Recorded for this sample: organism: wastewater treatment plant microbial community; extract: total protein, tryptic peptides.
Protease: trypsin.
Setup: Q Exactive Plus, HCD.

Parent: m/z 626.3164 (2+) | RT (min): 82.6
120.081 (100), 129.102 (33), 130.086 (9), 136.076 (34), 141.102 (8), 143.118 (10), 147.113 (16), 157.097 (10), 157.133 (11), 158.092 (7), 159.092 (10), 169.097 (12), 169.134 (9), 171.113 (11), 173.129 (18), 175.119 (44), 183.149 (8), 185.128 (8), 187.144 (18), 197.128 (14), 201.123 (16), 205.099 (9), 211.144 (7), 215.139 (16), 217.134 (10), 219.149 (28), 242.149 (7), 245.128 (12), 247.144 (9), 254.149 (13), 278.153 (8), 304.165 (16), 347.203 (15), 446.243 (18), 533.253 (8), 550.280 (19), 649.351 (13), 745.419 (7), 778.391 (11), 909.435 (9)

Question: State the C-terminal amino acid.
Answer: That is arginine (R).

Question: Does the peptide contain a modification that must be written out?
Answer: No, nothing to report.

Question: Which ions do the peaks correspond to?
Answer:
120.081: immonium F
158.092: y(1)-NH3
175.119: y(1)
242.149: b(3)
533.253: y(4)-NH3
550.280: y(4)
649.351: y(5)
778.391: y(6)
909.435: y(7)

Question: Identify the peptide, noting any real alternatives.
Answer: GAITMEVPFMR - almost certain, 99%

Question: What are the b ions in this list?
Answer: b3.